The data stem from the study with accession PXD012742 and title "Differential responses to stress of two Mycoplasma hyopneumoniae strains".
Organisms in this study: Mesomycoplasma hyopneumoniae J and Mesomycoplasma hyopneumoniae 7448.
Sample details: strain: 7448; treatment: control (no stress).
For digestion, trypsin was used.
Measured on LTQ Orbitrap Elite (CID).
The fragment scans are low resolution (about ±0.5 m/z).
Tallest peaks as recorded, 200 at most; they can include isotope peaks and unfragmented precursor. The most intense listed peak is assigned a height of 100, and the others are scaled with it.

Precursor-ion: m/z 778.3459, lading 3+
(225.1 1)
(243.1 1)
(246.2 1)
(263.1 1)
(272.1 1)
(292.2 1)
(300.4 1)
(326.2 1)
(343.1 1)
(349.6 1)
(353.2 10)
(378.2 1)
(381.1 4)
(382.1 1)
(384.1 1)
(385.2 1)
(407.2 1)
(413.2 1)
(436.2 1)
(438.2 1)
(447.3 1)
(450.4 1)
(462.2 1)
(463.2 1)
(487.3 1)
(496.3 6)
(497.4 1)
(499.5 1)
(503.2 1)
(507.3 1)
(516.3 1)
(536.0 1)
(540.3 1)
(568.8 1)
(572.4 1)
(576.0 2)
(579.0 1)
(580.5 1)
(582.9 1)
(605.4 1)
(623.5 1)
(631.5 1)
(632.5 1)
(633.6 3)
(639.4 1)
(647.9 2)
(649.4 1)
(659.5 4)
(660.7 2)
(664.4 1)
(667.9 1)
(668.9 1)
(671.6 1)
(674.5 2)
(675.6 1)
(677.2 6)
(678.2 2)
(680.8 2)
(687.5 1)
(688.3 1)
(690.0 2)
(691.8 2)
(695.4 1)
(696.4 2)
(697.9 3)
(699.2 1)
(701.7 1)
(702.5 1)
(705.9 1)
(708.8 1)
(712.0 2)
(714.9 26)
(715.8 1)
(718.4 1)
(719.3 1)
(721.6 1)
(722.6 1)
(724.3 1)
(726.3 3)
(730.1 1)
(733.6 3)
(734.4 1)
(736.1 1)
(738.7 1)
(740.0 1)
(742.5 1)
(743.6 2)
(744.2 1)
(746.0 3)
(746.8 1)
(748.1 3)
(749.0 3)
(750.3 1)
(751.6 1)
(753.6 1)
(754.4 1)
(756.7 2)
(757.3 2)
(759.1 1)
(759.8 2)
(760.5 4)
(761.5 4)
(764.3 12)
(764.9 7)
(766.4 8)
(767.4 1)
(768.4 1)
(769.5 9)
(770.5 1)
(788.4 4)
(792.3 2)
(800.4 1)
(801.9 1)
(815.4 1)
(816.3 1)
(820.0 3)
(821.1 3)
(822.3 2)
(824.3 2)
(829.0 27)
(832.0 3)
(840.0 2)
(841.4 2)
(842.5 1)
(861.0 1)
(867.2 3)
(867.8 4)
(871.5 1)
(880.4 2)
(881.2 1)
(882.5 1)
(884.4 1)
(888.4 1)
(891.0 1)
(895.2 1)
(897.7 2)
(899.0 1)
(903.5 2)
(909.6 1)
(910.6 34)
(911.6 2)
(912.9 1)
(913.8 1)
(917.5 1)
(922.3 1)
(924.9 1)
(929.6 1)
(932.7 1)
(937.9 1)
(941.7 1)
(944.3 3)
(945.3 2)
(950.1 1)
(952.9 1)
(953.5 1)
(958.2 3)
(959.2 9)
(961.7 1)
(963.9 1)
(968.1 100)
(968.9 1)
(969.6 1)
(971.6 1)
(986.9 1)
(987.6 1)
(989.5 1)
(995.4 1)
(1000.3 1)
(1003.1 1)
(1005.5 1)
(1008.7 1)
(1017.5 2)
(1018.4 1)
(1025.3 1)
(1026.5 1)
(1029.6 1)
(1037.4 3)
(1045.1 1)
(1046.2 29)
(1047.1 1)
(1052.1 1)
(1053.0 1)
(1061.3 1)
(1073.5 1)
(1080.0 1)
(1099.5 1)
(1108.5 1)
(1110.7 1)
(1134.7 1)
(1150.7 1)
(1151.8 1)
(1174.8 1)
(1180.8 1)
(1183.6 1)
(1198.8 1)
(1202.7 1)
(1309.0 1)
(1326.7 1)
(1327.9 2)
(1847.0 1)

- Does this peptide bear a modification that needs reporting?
  Modifications to report: none.

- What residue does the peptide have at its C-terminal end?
  Arginine, symbol R.

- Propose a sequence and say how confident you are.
  ELGVDYEVYDSENDSDKEAR, probability 99%

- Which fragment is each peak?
  y16++ = 968.1, y15++ = 910.6, y18++ = 1046.2, y14++ = 829.0, y12++ = 714.9, y13++ = 764.3, y6++ = 353.2, y16-H2O++ or y16-NH3++ = 959.2, b6 = 677.2, b5-H2O = 496.3, b4-H2O = 381.1, b7-H2O = 788.4, y18+++ = 697.9, y14-H2O++ = 820.0, y11++ = 633.6, y10++ = 576.0, b13++ = 757.3, b6 13C = 678.2, b4-H2O 13C = 382.1, b5-H2O 13C = 497.4

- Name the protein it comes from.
  Periplasmic sugar-binding protein (rbsB, Q4AAA3, Mesomycoplasma hyopneumoniae), residues 67 to 86.

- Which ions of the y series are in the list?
  y6, y10, y11, y12, y13, y14, y15, y16 and y18.

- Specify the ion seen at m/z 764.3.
  Identity of m/z 764.3: y13++ - the last 13 residues (VYDSENDSDKEAR), charge 2+.

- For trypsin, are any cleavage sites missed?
  1 altogether: after K17.